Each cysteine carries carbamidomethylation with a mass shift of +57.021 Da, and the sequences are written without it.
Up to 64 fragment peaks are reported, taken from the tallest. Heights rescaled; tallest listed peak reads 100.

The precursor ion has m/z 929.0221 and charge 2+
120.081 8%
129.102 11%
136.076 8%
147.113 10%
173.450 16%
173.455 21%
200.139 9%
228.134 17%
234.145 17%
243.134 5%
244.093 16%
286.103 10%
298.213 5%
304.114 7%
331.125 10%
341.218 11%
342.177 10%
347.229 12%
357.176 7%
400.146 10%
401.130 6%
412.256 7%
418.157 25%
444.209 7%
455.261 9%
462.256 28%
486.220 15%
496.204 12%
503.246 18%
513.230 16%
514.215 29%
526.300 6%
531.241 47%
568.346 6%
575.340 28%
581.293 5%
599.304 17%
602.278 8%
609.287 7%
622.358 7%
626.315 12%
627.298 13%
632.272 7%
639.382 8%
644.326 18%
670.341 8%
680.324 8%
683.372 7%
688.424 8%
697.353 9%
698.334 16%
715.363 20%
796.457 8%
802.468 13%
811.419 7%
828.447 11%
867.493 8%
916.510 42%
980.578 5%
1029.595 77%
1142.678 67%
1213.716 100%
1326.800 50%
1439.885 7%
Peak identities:
129.10  y1-H2O
147.11  y1
200.14  internal NL-CO
228.13  internal NL
234.15  y2
244.09  internal EN
286.10  b3-H2O
298.21  internal LLA
304.11  b3
331.13  internal SEN
341.22  internal NLL
342.18  internal INN
347.23  y3
357.18  internal ENL
400.15  b4-H2O
401.13  b4-NH3
412.26  internal NLLA
418.16  b4
444.21  internal SENL
455.26  internal IINN
462.26  y4
503.25  a5
513.23  b5-H2O
514.22  b5-NH3
531.24  b5
575.34  y5
626.32  b6-H2O
627.30  b6-NH3
644.33  b6
688.42  y6
697.35  b7-H2O
698.33  b7-NH3
715.36  b7
802.47  y7
811.42  b8-NH3
828.45  b8
916.51  y8
1029.60  y9
1142.68  y10
1213.72  y11
1326.80  y12
1439.89  y13
Assignment: SSENLLAIINNILDLSK
Certainty: 99%
Chemical formula: C81H141N21O28; Calculated monoisotopic mass: 1856.0255 Da; Error: +2.2 ppm; Share of listed intensity explained: 81%; Bonds covered: 14 of 16; Residues whose order the peaks leave open: S1-E3

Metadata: Species in the dataset: Sulfurospirillum multivorans and Sulfurospirillum cavolei NBRC 109482. The sample: material: cells; extract: crude extract, short SDS gel cleanup. The protease used was trypsin. The instrument was Orbitrap Fusion, and the fragmentation method was HCD.